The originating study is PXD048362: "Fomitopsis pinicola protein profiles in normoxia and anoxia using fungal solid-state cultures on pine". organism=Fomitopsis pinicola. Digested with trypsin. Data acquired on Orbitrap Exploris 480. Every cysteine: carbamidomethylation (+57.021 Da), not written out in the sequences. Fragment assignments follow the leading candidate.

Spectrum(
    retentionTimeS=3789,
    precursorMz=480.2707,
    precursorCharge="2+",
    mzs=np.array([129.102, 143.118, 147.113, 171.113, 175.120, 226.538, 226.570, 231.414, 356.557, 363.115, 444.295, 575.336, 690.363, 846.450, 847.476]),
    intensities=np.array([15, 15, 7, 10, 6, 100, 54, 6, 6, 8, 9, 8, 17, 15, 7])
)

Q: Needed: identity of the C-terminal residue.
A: R, that is, arginine.

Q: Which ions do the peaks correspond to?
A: 175.120 -> y1, 444.295 -> y4, 575.336 -> y5, 690.363 -> y6, 846.450 -> y8, 171.113 -> b2, 143.118 -> a2

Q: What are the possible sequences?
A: LGVDMLVGR (near certain)

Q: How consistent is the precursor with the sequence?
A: Theoretical m/z 480.2708; mass error -0.1 ppm.

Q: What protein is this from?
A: Vesicle tethering protein Uso1/P115-like head domain-containing protein (FOMPIDRAFT_1060413, S8EB10, Fomitopsis schrenkii), residues 634 to 642.